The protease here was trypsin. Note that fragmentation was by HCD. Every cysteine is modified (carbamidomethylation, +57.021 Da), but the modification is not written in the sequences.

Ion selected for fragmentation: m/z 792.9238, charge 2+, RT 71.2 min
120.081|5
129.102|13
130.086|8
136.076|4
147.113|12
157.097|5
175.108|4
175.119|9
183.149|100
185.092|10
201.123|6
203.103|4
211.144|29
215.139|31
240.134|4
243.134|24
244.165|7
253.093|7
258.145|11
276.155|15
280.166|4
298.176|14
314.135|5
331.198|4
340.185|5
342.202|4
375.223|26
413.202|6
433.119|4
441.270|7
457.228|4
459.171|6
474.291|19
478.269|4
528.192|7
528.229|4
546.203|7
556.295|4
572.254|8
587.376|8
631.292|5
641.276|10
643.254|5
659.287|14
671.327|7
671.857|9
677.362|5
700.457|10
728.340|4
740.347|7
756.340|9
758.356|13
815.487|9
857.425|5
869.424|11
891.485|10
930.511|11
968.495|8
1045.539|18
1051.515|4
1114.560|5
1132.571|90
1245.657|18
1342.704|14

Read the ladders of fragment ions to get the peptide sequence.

Taking the precursor at m/z 792.9238 with its charge of 2+, we get a neutral mass of 1583.833 Da.

y series read C-terminus first; origin at water plus a proton (19.018):
y1 147.113: +128.095 = K
y2 276.155: +129.042 = E
y3 375.223: +99.068 = V
y4 474.291: +99.068 = V
y5 587.376: +113.085 = L/I
y6 700.457: +113.081 = L/I
y7 815.487: +115.030 = D
y8 930.511: +115.024 = D
y9 1045.539: +115.028 = a gap consistent with D
y10 1132.571: +87.032 = S
y11 1245.657: +113.086 = L/I
y12 1342.704: +97.047 = P
MH+ - last y ion: 242.14 = a gap that could be E + L/I, or K + N

b ladder from the N-terminus, baseline proton = 1.007:
b2 243.134: +242.127 = a gap that could be E + L/I, or K + N
b3 340.185: +97.051 = P

Putting the steps together: [242.127]PLS[115.028]DDLLVVEK. This is not a full sequence. Leu and Ile weigh the same, so both are written L.

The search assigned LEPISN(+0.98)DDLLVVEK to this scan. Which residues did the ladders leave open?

Gap 242.127 -> LE (242.127)
Gap 115.028 -> N(+0.98) (115.027)
Peptide mass: 1583.829 Da (calculated).

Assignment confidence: confident, 99%
Interpreted peaks: 129.102 (y1-H2O); 130.086 (y1-NH3); 147.113 (y1); 183.149 (internal PI-CO); 201.123 (internal IS); 211.144 (internal PI); 215.139 (a2); 243.134 (b2); 258.145 (y2-H2O); 276.155 (y2); 280.166 (internal PIS-H2O); 298.176 (internal PIS); 340.185 (b3); 342.202 (internal DLL); 375.223 (y3); 413.202 (internal PISN(+0.98)); 433.119 (internal SN(+0.98)DD); 441.270 (internal DLLV); 457.228 (internal DDLL); 459.171 (internal N(+0.98)DDL); 474.291 (y4); 528.229 (internal PISN(+0.98)D); 587.376 (y5); 643.254 (internal PISN(+0.98)DD); 671.857 (y12(2+)); 700.457 (y6); 815.487 (y7); 930.511 (y8); 1045.539 (y9); 1114.560 (y10-H2O); 1132.571 (y10); 1245.657 (y11); 1342.704 (y12)